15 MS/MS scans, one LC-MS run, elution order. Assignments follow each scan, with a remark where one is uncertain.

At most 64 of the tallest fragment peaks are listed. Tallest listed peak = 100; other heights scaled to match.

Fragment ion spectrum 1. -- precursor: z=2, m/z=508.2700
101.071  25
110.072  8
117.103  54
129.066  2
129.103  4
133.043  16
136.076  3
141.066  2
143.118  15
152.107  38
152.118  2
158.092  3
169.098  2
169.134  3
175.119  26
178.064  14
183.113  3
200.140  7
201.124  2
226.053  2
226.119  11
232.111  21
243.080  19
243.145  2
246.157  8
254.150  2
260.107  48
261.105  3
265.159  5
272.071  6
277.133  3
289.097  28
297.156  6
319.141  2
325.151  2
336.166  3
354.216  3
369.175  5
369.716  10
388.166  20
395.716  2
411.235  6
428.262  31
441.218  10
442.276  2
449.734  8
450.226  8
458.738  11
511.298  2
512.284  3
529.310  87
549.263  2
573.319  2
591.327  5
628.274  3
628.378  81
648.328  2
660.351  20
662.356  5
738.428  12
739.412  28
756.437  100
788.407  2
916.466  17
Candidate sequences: {"VC[Carbamidomethyl]QVTGK[Crotonyl]R": "fairly confident"}
Modifications: carbamidomethylation on C2 and crotonylation on K7; Calculated monoisotopic mass: 1014.5281 Da; Mass error: -2.6 ppm; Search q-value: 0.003; Measured neutral mass: 1014.525 Da
Peak assignments: y1 (175.119), y3 (428.262), y4 (529.310), y4 2+ (265.159), y5 (628.378), y6 (756.437), y7 (916.466), y7 2+ (458.738), b2 (260.107), b3 (388.166), y1-NH3 (158.092), y2-NH3 (354.216), y3-NH3 (411.235), y4-H2O (511.298), y4-NH3 (512.284), y6-H2O (738.428), y6-NH3 (739.412), y6-H2O 2+ (369.716), y7-H2O 2+ (449.734), y7-NH3 2+ (450.226), b6-NH3 (628.274), a2 (232.111), int VT-H2O (183.113), int VT (201.124), int GK[Crotonyl] (254.150), int C[Carbamidomethyl]Q (289.097), Imm-Q (101.071), Imm-C(cam) (133.043)

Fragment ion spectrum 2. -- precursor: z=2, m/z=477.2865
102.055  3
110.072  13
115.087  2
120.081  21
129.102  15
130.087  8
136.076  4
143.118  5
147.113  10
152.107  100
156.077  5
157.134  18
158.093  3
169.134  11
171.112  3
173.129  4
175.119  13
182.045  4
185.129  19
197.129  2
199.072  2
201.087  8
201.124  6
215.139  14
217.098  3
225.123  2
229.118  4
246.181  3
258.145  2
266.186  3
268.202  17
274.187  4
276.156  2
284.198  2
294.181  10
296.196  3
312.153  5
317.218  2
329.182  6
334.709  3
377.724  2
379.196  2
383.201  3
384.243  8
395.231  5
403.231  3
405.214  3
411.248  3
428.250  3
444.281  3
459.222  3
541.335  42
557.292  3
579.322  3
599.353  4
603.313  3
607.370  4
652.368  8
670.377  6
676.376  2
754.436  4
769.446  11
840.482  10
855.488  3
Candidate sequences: {"IAVEPK[Crotonyl]TK": "fairly confident"}
Modifications: crotonylation on K6; Calculated monoisotopic mass: 952.5593 Da; Mass error: -0.9 ppm; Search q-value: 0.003; Measured neutral mass: 952.558 Da; Termini: one end was not made by the enzyme
Peak assignments: y1 (147.113), y3 (444.281), y4 (541.335), y5 (670.377), y6 (769.446), y7 (840.482), b2 (185.129), b3 (284.198), y1-H2O (129.102), y1-NH3 (130.087), y5-H2O (652.368), b3-H2O (266.186), b4-H2O (395.231), a2 (157.134), Imm-E (102.055)

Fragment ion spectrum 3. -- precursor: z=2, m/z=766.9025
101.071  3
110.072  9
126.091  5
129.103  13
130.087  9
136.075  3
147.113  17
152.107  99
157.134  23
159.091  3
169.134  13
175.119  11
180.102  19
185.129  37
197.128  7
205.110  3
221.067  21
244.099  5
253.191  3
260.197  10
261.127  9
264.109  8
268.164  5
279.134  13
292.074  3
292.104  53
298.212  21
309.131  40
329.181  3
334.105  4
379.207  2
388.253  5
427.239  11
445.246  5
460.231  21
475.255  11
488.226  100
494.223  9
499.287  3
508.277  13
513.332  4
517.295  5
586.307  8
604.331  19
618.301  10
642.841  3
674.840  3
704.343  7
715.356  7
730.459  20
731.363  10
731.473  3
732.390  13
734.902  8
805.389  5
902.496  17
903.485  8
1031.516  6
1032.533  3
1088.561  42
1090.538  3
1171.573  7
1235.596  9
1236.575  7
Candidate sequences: {"ALLM[Oxidation]GEK[Acetyl]QSEQLK": "fairly confident"}
Modifications: oxidation on M4 and acetylation on K7; Calculated monoisotopic mass: 1531.7916 Da; Mass error: -0.7 ppm; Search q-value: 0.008; Measured neutral mass: 1531.790 Da
Peak assignments: y1 (147.113), y2 (260.197), y3 (388.253), y4 (517.295), y5 (604.331), y6 (732.390), y7 (902.496), y9 (1088.561), y10 (1235.596), y10 2+ (618.301), y11 2+ (674.840), b2 (185.129), b3 (298.212), b4 (445.246), y1-H2O (129.103), y1-NH3 (130.087), y4-H2O (499.287), y6-NH3 (715.356), y11-CH4SO 2+ (642.841), b4-H2O (427.239), a2 (157.134), precursor-CH4SO 2+ (734.902), int M[Oxidation]GE (334.105), Imm-Q (101.071), Imm-K(ac)-NH3 (126.091)

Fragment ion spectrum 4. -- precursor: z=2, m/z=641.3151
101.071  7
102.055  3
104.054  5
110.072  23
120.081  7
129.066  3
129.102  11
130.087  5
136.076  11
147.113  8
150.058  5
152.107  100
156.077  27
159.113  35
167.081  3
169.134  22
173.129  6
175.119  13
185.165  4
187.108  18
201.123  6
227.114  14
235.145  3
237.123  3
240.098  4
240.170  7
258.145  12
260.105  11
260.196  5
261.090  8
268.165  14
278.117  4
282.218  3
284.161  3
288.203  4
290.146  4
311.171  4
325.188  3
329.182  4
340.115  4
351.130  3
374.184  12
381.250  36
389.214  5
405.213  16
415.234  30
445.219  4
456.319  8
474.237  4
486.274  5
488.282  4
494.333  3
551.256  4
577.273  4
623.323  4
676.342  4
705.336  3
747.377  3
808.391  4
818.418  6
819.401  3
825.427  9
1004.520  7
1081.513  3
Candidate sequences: {"SVAAVGHDAK[Crotonyl]QM": "leaning"}
Measured neutral mass: 1280.616 Da
Peak assignments: y1 (150.058), y2 (278.117), y3 (474.237), b2 (187.108), b3 (258.145), b4 (329.182), b9 (808.391), b10 (1004.520), y2-H2O (260.105), y2-NH3 (261.090), b4-H2O (311.171), a2 (159.113), Imm-Q (101.071), Imm-M (104.054), Imm-H (110.072)

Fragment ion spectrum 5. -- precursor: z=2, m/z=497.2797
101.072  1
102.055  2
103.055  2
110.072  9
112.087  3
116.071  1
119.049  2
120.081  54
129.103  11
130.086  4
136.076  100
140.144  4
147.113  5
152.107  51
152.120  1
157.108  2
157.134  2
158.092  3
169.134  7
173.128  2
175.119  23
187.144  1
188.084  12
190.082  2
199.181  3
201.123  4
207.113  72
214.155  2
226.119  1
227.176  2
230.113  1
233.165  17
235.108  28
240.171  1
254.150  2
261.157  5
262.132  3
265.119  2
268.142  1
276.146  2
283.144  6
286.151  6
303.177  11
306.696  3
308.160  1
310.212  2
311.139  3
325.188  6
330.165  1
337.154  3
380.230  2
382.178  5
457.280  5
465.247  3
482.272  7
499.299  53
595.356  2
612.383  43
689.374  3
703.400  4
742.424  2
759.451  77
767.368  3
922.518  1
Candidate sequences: {"AYFIK[Crotonyl]QR": "fairly confident"}
Modifications: crotonylation on K5; Calculated monoisotopic mass: 992.5444 Da; Mass error: +0.5 ppm; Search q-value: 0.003; Measured neutral mass: 992.545 Da; Termini: one end was not made by the enzyme
Peak assignments: y1 (175.119), y2 (303.177), y3 (499.299), y4 (612.383), y4 2+ (306.696), y5 (759.451), y5 2+ (380.230), y6 (922.518), b2 (235.108), b3 (382.178), y1-H2O (157.108), y1-NH3 (158.092), y2-NH3 (286.151), y3-NH3 (482.272), y4-NH3 (595.356), y5-NH3 (742.424), a2 (207.113), int YF-CO (283.144), int IK[Crotonyl] (310.212), int YF (311.139), int K[Crotonyl]Q (325.188), int FIK[Crotonyl] (457.280), Imm-Q (101.072), Imm-R-NH3 (112.087), Imm-F (120.081), Imm-Y (136.076)

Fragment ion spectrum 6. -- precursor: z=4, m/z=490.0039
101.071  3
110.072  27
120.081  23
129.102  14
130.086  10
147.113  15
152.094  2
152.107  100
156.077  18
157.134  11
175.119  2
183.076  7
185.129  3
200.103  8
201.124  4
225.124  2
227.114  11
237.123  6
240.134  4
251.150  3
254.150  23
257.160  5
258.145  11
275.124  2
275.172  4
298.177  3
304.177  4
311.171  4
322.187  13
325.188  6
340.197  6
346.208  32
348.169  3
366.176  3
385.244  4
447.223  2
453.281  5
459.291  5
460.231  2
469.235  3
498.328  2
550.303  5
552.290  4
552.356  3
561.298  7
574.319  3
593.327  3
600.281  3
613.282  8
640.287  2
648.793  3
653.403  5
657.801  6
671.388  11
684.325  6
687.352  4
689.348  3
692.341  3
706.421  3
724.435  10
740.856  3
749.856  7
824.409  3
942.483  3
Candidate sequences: {"AIHLDHHTK[Crotonyl]FDDIAQK": "fairly confident"}
Modifications: crotonylation on K9; Calculated monoisotopic mass: 1955.9854 Da; Mass error: +0.6 ppm; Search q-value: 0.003; Measured neutral mass: 1955.986 Da; Termini: one end was not made by the enzyme
Peak assignments: y1 (147.113), y2 (275.172), y3 (346.208), y4 (459.291), y5 (574.319), y6 (689.348), b2 (185.129), b3 (322.187), b5 (550.303), b6 (687.352), b7 (824.409), b9 2+ (561.298), b11 2+ (692.341), b12 2+ (749.856), y1-H2O (129.102), y1-NH3 (130.086), y2-H2O (257.160), y2-NH3 (258.145), b3-H2O (304.177), b9-H2O 2+ (552.290), b12-H2O 2+ (740.856), a2 (157.134), int HLD (366.176), Imm-Q (101.071), Imm-H (110.072), Imm-F (120.081)

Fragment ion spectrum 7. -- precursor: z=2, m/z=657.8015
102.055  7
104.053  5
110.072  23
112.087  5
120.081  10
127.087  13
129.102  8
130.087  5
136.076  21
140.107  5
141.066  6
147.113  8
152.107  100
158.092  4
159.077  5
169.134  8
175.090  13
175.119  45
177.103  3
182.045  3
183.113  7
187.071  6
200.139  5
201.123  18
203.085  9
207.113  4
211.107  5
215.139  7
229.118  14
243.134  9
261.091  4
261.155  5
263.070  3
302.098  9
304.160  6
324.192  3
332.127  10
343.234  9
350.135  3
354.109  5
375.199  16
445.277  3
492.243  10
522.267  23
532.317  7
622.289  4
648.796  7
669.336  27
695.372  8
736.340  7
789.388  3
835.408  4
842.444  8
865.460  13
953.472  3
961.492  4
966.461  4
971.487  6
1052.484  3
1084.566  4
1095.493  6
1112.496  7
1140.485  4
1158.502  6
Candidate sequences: {"ADDM[Oxidation]K[Crotonyl]FFAER at M+1": "fairly confident"}
Modifications: oxidation on M4 and crotonylation on K5; Calculated monoisotopic mass: 1312.5758 Da; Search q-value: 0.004; Measured neutral mass: 1313.588 Da (M+1 peak)
Peak assignments: y1 (175.119), y2 (304.160), y3 (375.199), y4 (522.267), y5 (669.336), y6 (865.460), b2 (187.071), b3 (302.098), y1-NH3 (158.092), a2 (159.077), Imm-E (102.055), Imm-M (104.053), Imm-R-NH3 (112.087), Imm-F (120.081)

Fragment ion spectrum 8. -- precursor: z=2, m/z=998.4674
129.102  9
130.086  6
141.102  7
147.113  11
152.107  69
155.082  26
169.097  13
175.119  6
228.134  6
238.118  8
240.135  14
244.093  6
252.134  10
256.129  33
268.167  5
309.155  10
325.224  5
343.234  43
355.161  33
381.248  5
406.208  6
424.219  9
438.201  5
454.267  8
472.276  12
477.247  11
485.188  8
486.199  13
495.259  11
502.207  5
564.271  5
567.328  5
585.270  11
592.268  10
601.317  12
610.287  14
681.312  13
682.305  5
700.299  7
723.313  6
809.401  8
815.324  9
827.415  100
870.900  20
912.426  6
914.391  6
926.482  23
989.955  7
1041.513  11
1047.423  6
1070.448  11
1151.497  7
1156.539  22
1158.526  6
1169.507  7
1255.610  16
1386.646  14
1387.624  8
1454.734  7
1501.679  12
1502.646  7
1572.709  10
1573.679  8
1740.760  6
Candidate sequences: {"PGTPAADMVDDVPEEEK[Crotonyl]K": "fairly confident"}
Modifications: crotonylation on K17; Calculated monoisotopic mass: 1994.9143 Da; Mass error: +3.0 ppm; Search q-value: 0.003; Measured neutral mass: 1994.920 Da
Peak assignments: y1 (147.113), y2 (343.234), y3 (472.276), y4 (601.317), y6 (827.415), y7 (926.482), y8 (1041.513), y9 (1156.539), y10 (1255.610), y11 (1386.646), y12 (1501.679), y13 (1572.709), y15 2+ (870.900), b2 (155.082), b3 (256.129), b5 (424.219), b6 (495.259), b7 (610.287), b11 (1070.448), b12 (1169.507), y1-H2O (129.102), y1-NH3 (130.086), y2-H2O (325.224), y3-H2O (454.267), y6-H2O (809.401), y16-H2O 2+ (912.426), b3-H2O (238.118), b5-H2O (406.208), b6-H2O (477.247), b7-H2O (592.268), b8-H2O (723.313), b12-H2O (1151.497), a3 (228.134), precursor-NH3 2+ (989.955), int PA-CO (141.102), int PA (169.097), int PAA (240.135), int PAAD (355.161), int PEEE (485.188), int PAADM (486.199), int PAADMV (585.270), int PEEEK[Crotonyl] (681.312)

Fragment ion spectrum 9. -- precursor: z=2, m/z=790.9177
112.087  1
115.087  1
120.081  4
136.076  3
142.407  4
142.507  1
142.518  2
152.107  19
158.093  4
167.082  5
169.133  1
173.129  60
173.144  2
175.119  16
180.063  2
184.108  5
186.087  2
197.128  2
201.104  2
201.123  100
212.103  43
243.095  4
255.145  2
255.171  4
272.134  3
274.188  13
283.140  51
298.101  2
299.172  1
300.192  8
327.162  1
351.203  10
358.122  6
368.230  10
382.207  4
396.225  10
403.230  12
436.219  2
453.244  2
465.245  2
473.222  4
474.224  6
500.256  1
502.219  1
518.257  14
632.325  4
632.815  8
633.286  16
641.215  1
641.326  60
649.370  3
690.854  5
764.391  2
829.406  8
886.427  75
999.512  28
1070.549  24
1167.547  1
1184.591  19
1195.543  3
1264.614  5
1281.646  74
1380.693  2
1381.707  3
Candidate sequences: {"SIVPNALGK[Crotonyl]DDEVR": "fairly confident"}
Modifications: crotonylation on K9; Calculated monoisotopic mass: 1579.8206 Da; Mass error: +0.2 ppm; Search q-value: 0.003; Measured neutral mass: 1579.821 Da; Termini: one end was not made by the enzyme
Peak assignments: y1 (175.119), y2 (274.188), y3 (403.230), y4 (518.257), y5 (633.286), y6 (829.406), y7 (886.427), y8 (999.512), y8 2+ (500.256), y9 (1070.549), y10 (1184.591), y11 (1281.646), y11 2+ (641.326), y12 2+ (690.854), b2 (201.123), b3 (300.192), y1-NH3 (158.093), y11-NH3 (1264.614), y11-H2O 2+ (632.325), y11-NH3 2+ (632.815), a2 (173.129), int VP-CO (169.133), int PN-CO (184.108), int NA (186.087), int VP (197.128), int PN (212.103), int PNA (283.140), int NAL (299.172), int VPNA (382.207), int PNAL (396.225), int PNALG (453.244), int PNALGK[Crotonyl] (649.370), Imm-R-NH3 (112.087)

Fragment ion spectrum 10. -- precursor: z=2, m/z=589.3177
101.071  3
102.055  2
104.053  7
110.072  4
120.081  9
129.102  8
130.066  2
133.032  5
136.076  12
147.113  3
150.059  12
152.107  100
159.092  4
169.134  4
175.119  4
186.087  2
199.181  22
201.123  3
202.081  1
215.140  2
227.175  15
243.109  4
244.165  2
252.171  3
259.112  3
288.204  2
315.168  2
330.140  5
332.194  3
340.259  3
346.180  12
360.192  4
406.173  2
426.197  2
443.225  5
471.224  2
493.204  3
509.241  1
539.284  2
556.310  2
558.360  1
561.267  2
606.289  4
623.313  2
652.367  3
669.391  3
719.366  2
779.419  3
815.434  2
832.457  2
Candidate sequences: {"LILSNQYK[Crotonyl]M": "fairly confident"}
Modifications: crotonylation on K8; Calculated monoisotopic mass: 1176.6213 Da; Mass error: -0.4 ppm; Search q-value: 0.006; Measured neutral mass: 1176.621 Da; Termini: one end was not made by the enzyme
Peak assignments: y1 (150.059), y2 (346.180), y3 (509.241), b2 (227.175), b3 (340.259), b6 (669.391), b7 (832.457), b6-NH3 (652.367), b7-NH3 (815.434), a2 (199.181), int LSN (315.168), int SNQ (330.140), int NQY (406.173), int LSNQ (443.225), int SNQY (493.204), Imm-Q (101.071), Imm-M (104.053), Imm-Y (136.076)

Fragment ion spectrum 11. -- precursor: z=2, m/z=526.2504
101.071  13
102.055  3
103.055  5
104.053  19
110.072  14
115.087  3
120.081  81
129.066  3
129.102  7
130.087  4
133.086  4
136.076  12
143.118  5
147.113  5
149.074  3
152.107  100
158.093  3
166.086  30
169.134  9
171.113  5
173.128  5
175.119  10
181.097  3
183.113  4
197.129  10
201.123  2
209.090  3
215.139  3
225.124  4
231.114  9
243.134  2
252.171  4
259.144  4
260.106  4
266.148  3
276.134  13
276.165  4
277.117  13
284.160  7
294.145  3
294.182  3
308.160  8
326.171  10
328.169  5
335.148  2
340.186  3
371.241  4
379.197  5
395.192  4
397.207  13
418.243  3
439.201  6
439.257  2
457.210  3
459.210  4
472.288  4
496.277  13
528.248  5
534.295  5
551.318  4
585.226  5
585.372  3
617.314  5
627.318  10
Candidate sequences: {"VAEK[Crotonyl]MMQF": "fairly confident"}
Modifications: crotonylation on K4; Calculated monoisotopic mass: 1050.4878 Da; Mass error: -1.5 ppm; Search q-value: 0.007; Measured neutral mass: 1050.486 Da; Termini: one end was not made by the enzyme
Peak assignments: y1 (166.086), y2 (294.145), b2 (171.113), b4 (496.277), b5 (627.318), y2-H2O (276.134), y2-NH3 (277.117), a2 (143.118), int AEK[Crotonyl]-H2O (379.197), int AEK[Crotonyl] (397.207), int EK[Crotonyl]M-H2O (439.201), int EK[Crotonyl]M (457.210), int K[Crotonyl]MM (459.210), int AEK[Crotonyl]M (528.248), Imm-Q (101.071), Imm-E (102.055), Imm-M (104.053), Imm-F (120.081)

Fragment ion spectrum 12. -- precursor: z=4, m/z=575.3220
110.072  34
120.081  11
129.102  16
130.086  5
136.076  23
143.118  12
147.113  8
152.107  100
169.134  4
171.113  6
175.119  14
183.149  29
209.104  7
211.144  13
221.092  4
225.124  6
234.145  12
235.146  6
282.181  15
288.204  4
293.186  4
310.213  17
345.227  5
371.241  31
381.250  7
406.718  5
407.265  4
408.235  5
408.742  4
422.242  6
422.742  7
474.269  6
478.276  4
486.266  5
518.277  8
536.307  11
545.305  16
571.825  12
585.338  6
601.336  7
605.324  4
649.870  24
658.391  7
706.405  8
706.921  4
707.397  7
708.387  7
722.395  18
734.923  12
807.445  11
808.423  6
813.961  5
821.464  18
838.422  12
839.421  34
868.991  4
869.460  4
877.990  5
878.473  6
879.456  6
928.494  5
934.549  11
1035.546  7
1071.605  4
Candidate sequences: {"PIAVYGAGTGLGVAHLVHVDK[Crotonyl]R": "fairly confident"}
Modifications: crotonylation on K21; Calculated monoisotopic mass: 2297.2644 Da; Mass error: -2.4 ppm; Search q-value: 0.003; Measured neutral mass: 2297.259 Da
Peak assignments: y1 (175.119), y2 (371.241), y3 (486.266), y4 (585.338), y5 (722.395), y6 (821.464), y7 (934.549), y8 (1071.605), y8 2+ (536.307), y9 2+ (571.825), y11 2+ (649.870), y13 2+ (734.923), y15 2+ (813.961), y17 2+ (877.990), b2 (211.144), b3 (282.181), b4 (381.250), b6 (601.336), b10-H2O (869.460), a2 (183.149), int AV-CO (143.118), int AV (171.113), int AH (209.104), int YG (221.092), Imm-H (110.072), Imm-Y (136.076)

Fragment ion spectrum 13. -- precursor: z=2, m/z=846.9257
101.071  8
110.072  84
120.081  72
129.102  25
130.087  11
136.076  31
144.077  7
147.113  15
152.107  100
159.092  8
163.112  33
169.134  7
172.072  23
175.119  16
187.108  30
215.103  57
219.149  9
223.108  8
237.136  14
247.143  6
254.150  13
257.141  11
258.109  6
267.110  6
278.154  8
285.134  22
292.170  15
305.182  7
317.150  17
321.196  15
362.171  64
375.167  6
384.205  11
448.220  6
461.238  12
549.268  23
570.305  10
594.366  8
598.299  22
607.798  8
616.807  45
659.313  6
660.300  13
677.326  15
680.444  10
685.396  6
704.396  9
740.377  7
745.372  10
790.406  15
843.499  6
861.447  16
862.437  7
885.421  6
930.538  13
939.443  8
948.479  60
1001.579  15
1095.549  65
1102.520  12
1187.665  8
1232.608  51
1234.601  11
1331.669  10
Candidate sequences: {"DVFVHFSAIQTN[Ammonia-loss]GFK": "leaning"}
Measured neutral mass: 1691.837 Da
Peak assignments: y1 (147.113), y4 (448.220), y5 (549.268), y6 (677.326), y7 (790.406), y8 (861.447), y9 (948.479), y10 (1095.549), y11 (1232.608), y11 2+ (616.807), y12 (1331.669), b2 (215.103), b3 (362.171), b4 (461.238), b5 (598.299), b6 (745.372), y1-H2O (129.102), y1-NH3 (130.087), y6-H2O (659.313), y6-NH3 (660.300), y11-H2O 2+ (607.798), b8-H2O (885.421), a2 (187.108), a5 (570.305), int VF-CO (219.149), int VH (237.136), int VF (247.143), int HF-CO (257.141), int HF (285.134), int FVH (384.205), Imm-Q (101.071), Imm-H (110.072), Imm-F (120.081)

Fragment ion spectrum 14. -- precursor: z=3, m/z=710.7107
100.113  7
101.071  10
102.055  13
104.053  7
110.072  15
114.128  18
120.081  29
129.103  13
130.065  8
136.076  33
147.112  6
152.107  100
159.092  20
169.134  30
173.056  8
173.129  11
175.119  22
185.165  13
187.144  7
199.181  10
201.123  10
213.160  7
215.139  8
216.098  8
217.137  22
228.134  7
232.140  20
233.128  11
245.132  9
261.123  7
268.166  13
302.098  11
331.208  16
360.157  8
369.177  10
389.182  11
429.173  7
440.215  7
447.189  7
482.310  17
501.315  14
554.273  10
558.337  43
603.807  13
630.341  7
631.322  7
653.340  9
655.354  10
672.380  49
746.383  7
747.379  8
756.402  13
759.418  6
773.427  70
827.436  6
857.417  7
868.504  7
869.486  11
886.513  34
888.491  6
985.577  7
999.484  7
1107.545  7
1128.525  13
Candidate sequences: {"LM[Oxidation]DSIAK[Crotonyl]GDEVLTNGGLVGR at M+1": "fairly confident"}
Modifications: oxidation on M2 and crotonylation on K7; Calculated monoisotopic mass: 2128.0834 Da; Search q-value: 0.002; Measured neutral mass: 2129.110 Da (M+1 peak)
Peak assignments: y1 (175.119), y2 (232.140), y3 (331.208), y5 (501.315), y6 (558.337), y7 (672.380), y8 (773.427), y9 (886.513), y10 (985.577), b2 (261.123), y7-NH3 (655.354), y8-NH3 (756.402), y9-H2O (868.504), y9-NH3 (869.486), int GGL (228.134), int GDE (302.098), int K[Crotonyl]GD (369.177), int AK[Crotonyl]GD (440.215), Imm-E (102.055), Imm-M (104.053)

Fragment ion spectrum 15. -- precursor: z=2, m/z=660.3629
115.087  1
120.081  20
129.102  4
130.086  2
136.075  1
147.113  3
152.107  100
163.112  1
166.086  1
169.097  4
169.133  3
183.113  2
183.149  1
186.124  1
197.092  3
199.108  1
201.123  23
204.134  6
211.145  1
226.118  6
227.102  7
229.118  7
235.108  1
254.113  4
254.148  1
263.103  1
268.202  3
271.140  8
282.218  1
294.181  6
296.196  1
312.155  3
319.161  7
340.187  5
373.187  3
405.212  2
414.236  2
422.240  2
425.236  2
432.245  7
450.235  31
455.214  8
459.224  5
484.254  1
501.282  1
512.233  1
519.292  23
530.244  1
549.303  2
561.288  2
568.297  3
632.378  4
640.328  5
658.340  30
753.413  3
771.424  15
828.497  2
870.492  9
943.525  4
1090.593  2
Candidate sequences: {"DLFDK[Crotonyl]LPQFK at M+1": "fairly confident"}
Modifications: crotonylation on K5; Calculated monoisotopic mass: 1317.6969 Da; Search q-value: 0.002; Measured neutral mass: 1318.711 Da (M+1 peak)
Peak assignments: y1 (147.113), y2 (294.181), y3 (422.240), y4 (519.292), y5 (632.378), y6 (828.497), y7 (943.525), y8 (1090.593), b2 (229.118), y1-H2O (129.102), y1-NH3 (130.086), y3-NH3 (405.212), y4-H2O (501.282), a2 (201.123), int PQF (373.187), int FDK[Crotonyl] (459.224), Imm-F (120.081)

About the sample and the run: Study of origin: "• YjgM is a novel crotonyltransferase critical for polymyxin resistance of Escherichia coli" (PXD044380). Species sampled: Escherichia coli. Sample details: material: whole-cell protein; genotype: wild type; extract: crotonyl-lysine peptide enrichment. The digest was prepared with trypsin. Fragmentation was carried out by HCD, with Q Exactive as the instrument.